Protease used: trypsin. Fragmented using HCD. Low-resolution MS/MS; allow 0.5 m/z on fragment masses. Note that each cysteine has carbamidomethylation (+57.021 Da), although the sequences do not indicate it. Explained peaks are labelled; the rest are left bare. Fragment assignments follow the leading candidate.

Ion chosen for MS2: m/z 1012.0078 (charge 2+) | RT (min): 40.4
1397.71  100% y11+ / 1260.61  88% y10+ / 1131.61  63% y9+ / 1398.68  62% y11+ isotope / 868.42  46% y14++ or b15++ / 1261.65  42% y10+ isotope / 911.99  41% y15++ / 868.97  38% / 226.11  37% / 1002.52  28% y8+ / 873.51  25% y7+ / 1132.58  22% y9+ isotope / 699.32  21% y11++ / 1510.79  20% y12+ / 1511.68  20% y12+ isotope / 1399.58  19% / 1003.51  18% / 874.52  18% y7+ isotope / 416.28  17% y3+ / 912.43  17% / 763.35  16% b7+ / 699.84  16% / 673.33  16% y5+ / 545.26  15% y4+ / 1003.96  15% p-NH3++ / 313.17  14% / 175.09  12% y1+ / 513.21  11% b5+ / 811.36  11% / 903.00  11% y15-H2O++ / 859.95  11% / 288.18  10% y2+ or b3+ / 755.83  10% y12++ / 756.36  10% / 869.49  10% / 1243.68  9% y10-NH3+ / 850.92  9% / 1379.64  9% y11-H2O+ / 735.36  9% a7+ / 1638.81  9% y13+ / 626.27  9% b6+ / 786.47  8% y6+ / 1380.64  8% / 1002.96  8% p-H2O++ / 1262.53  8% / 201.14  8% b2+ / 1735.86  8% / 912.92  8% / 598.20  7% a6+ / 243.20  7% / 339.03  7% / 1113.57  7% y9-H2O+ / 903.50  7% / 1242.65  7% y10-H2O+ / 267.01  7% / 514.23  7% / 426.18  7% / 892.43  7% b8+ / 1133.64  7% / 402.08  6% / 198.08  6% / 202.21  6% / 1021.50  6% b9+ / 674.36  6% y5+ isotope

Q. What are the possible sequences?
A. AESPQLHEEESLKEQLR, probability 99%

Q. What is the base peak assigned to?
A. At m/z 1397.71 the ion is y11+, which denotes the last 11 residues (HEEESLKEQLR), charge 1+.